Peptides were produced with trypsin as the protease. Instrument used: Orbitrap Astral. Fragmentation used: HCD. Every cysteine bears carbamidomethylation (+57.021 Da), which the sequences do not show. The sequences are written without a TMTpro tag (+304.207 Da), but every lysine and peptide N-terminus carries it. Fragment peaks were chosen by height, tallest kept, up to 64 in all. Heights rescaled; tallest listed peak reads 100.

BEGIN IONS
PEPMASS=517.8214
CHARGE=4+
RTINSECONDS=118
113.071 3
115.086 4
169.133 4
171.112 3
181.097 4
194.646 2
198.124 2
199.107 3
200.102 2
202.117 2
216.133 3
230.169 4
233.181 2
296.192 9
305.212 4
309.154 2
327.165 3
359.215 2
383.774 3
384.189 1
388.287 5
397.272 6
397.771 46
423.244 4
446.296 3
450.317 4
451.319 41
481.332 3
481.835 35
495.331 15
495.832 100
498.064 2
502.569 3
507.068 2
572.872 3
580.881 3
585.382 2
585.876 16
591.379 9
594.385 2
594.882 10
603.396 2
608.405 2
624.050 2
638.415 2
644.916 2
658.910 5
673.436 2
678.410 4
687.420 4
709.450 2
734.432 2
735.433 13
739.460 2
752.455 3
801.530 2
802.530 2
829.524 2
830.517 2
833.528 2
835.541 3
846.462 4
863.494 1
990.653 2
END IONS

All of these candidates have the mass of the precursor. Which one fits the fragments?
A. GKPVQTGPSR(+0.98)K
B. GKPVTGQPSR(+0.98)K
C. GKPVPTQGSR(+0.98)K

C. b and y ions with a match: 7 for A, 7 for B and 10 for C.

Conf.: 90%
Explained peaks: int PT-CO 171.11, int PT-H2O 181.10, int PT 199.11, y2-NH3 2+ 296.19, tag ion 305.21, int PTQ-H2O 309.15, int PTQ 327.17, int PTQG 384.19, b2 2+ 397.77, b3 2+ 446.30, y1 451.32, b4 2+ 495.83, b6-H2O 2+ 585.88, y2-NH3 591.38, b6 2+ 594.88, y2 608.41, b7 2+ 658.91, y3-NH3 678.41, b8 2+ 687.42, y4-NH3 735.43, y4 752.46, y5-NH3 863.49, b4 990.65